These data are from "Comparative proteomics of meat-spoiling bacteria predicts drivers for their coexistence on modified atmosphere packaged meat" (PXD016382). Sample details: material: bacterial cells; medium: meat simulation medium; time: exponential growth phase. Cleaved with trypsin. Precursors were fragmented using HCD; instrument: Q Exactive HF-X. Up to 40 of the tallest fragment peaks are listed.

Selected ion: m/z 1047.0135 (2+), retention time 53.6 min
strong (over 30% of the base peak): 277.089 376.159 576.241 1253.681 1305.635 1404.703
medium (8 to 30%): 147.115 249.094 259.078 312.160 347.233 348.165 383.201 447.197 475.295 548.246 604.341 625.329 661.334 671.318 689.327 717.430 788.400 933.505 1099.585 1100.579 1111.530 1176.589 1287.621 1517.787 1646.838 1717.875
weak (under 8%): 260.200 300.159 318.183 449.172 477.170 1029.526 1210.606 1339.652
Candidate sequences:
* M[Oxidation]EVAELVEENSELEQSLK (confidence 0.99)
Modifications: oxidation on M1
Theoretical neutral mass: 2091.9882 Da
Mass error: +11.6 ppm
Explained intensity: 84%
Source protein: Peptide chain release factor 1 (prfA, A0A1D2KDG6)
Protein positions: 79-96
Protein's organism: Brochothrix thermosphacta
Measured neutral mass: 2092.012 Da
Matched peaks: 147.115 y1 | 249.094 a2 | 259.078 b2-H2O | 260.200 y2 | 277.089 b2 | 300.159 int(EVA) | 312.160 b3-CH4SO | 347.233 y3 | 348.165 a3 | 376.159 b3 | 447.197 b4 | 475.295 y4 | 548.246 a5 | 576.241 b5 | 604.341 y5 | 625.329 b6-CH4SO | 661.334 a6 | 671.318 b6-H2O | 689.327 b6 | 717.430 y6 | 788.400 b7 | 933.505 y8 | 1029.526 y9-H2O | 1176.589 y10 | 1287.621 y11-H2O | 1305.635 y11 | 1404.703 y12 | 1517.787 y13 | 1646.838 y14 | 1717.875 y15